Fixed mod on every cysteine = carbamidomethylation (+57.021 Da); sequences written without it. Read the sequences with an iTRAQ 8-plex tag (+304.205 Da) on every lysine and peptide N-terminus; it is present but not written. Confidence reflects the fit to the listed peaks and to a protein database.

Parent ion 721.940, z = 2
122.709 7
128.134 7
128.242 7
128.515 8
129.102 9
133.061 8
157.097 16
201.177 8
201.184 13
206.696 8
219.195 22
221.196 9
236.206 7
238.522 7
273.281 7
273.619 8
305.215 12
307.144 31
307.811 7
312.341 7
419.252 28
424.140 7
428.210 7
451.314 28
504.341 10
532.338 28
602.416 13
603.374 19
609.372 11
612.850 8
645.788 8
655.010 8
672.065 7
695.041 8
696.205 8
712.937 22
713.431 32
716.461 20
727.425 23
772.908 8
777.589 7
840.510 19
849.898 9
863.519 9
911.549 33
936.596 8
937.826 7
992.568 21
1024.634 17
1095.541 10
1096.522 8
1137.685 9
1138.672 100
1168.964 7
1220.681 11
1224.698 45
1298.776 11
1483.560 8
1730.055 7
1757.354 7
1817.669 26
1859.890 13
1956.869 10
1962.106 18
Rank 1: NIALFEK
ID confidence: 99%
Mods: only the fixed ones | Molecular formula: C53[13C]14H111N15[15N]2O17 | Bond coverage: 6 of 6 | Precursor neutral mass: 1441.865 Da
Annotation: 305.215: tag ion, 419.252: b1+, 451.314: y1+, 504.341: a2+, 532.338: b2+, 603.374: b3+, 712.937: p-H2O++, 713.431: p-NH3++, 716.461: b4+, 727.425: y3+, 840.510: y4+, 863.519: b5+, 911.549: y5+, 992.568: b6+, 1024.634: y6+

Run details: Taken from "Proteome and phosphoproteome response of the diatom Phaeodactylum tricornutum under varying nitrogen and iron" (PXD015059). Sample origin: Phaeodactylum tricornutum. The spectra were recorded on LTQ Orbitrap Velos.